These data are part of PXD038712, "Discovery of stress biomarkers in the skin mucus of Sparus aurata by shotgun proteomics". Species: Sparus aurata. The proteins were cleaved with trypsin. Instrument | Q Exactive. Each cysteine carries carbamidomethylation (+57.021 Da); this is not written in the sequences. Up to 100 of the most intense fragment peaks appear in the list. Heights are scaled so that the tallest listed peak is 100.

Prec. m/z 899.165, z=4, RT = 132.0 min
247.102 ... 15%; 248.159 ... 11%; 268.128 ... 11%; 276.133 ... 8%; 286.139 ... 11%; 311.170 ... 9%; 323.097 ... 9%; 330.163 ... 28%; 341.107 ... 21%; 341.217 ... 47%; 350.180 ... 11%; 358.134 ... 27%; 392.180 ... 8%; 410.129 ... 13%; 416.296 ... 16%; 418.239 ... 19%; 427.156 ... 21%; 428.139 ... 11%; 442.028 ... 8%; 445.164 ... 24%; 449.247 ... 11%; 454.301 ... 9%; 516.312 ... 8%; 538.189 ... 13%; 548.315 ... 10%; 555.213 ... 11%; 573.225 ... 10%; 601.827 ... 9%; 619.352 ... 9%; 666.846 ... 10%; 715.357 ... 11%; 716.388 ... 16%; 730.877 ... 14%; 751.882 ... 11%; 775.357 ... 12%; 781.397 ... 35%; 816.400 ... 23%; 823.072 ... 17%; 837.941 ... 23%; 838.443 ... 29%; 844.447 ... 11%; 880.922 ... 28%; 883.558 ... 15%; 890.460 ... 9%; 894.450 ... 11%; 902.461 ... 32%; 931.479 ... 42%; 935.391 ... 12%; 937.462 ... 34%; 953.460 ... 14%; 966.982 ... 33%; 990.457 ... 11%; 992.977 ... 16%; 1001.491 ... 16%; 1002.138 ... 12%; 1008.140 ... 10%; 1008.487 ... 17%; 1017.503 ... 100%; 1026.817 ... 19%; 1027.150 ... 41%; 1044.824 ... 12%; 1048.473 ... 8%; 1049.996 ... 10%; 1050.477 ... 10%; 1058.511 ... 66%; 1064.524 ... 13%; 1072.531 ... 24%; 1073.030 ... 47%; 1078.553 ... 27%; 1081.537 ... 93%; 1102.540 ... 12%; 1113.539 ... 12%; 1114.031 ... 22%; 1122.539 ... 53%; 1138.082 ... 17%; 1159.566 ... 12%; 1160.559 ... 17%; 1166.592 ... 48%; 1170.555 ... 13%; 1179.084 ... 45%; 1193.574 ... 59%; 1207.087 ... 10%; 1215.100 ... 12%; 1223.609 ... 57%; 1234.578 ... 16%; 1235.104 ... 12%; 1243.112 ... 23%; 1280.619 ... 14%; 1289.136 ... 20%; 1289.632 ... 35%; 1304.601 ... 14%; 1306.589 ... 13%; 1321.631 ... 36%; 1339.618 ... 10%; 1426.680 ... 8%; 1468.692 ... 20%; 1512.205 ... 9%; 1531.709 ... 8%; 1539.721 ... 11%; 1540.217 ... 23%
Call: DNQSQGDGSQMNGLQTEELTQLREEMEELRK
How sure: 0.99
Also possible: -
Modifications: none
Calculated mass: 3592.6370 Da
Intensity explained: 38%
Cleavages seen: 16 of 30
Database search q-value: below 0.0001
From protein: General vesicular transport factor p115 (USO1, A0A671WUZ8)
Residues the ladder does not order: D1-Q3, G6-Q10, L22-E28, L29-K31
Assigned peaks:
341.107 → b3-NH3
358.134 → b3
416.296 → y3
427.156 → b4-H2O
428.139 → b4-NH3
445.164 → b4
555.213 → b5-H2O
573.225 → b5
666.846 → y10 2+
730.877 → y11 2+
781.397 → y12 2+
837.941 → y13 2+
838.443 → y13 2+ M+1
902.461 → y14 2+
966.982 → y15 2+
1017.503 → y16 2+
1072.531 → y17-H2O 2+
1073.030 → y17-NH3 2+
1081.537 → y17 2+
1138.082 → y18 2+
1166.592 → y19 2+
1215.100 → y20-NH3 2+
1223.609 → y20 2+
1280.619 → y21-NH3 2+
1289.136 → y21 2+
1289.632 → y21 2+ M+1